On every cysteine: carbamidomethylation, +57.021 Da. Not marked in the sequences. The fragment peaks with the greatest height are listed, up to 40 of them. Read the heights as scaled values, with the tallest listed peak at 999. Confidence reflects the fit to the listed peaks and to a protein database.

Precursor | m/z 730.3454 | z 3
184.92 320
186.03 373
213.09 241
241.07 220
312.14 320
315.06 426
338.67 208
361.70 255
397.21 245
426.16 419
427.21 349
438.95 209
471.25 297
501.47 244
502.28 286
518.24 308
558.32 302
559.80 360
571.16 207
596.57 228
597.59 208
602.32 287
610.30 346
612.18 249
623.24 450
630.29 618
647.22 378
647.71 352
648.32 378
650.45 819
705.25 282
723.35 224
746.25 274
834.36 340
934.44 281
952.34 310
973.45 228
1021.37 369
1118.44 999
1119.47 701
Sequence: QEGQPTVETTPSTSVQQEDK (high, 90%)
Molecular formula: C89H145N25O39; Error: +0.6 ppm; Bond coverage: 7 of 19; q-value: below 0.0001; Protein: Sulfite reductase [ferredoxin] (Tery_3544, Q10YP3); Location: 697-716; Order taken from the database: Q1-G3, Q4-T9, T13-S14, Q16-K20
Fragment matches: 241.07 -> b(2)-NH3 | 315.06 -> b(3) | 559.80 -> y(10)++ | 610.30 -> y(11)++ | 623.24 -> b(6)-H2O | 647.22 -> y(5) | 723.35 -> b(7)-NH3 | 746.25 -> y(6) | 934.44 -> y(8) | 952.34 -> b(9)-H2O | 1021.37 -> y(9) | 1118.44 -> y(10) | 1119.47 -> y(10) iso1

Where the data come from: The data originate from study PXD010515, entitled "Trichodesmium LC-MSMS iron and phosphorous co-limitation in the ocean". The sample is from Trichodesmium erythraeum IMS101. Recorded for this sample: strain: IMS101. The proteins had been digested by trypsin. Instrument of acquisition: Orbitrap Fusion. Fragment masses are of low resolution, good to about 0.5 m/z.